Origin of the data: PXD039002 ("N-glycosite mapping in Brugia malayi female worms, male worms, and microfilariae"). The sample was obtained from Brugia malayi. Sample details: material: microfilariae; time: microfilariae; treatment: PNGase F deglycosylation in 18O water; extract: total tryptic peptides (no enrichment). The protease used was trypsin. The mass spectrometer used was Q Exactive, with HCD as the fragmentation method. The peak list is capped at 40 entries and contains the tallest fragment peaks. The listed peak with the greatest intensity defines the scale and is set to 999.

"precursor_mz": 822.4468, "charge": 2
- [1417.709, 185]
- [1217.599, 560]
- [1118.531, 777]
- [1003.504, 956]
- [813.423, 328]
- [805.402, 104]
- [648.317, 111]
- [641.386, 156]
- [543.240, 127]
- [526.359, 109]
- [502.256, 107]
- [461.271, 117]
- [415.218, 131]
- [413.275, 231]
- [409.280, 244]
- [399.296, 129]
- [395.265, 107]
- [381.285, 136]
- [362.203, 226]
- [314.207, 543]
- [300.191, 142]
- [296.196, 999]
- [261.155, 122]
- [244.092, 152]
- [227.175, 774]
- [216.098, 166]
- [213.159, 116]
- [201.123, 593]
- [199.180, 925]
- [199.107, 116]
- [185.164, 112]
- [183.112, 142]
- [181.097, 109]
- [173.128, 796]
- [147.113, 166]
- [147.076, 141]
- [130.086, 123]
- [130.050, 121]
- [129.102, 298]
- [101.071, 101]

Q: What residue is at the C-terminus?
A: Lysine, symbol K.

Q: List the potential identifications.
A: ILSIVDPTTNEVTNK (0.99)

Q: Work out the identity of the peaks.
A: {"129.102": "y1-H2O", "130.086": "y1-NH3", "147.113": "y1", "173.128": "internal LS-CO", "181.097": "internal PT-H2O", "183.112": "internal LS-H2O", "185.164": "internal IV-CO", "199.107": "internal PT", "199.180": "a2", "201.123": "internal LS", "213.159": "internal IV", "216.098": "internal TN", "227.175": "b2", "244.092": "internal NE", "261.155": "y2", "296.196": "b3-H2O", "300.191": "internal SIV", "314.207": "b3", "362.203": "y3", "409.280": "b4-H2O", "413.275": "internal LSIV", "415.218": "internal SIVD", "461.271": "y4", "502.256": "y9++", "526.359": "b5", "543.240": "internal PTTNE", "641.386": "b6", "805.402": "y7", "1003.504": "y9", "1118.531": "y10", "1217.599": "y11", "1417.709": "y13"}

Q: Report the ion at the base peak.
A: m/z 296.196 is due to b3-H2O, that is, the first 3 residues (ILS), charge 1+ after loss of water.

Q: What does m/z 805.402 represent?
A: The ion observed at m/z 805.402 is y7. It represents the last 7 residues (TNEVTNK), charge 1+.

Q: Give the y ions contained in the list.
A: y1, y2, y3, y4, y7, y9, y10, y11 and y13.

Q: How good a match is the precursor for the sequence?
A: The mass error is +0.8 ppm, as the calculated m/z is 822.4462.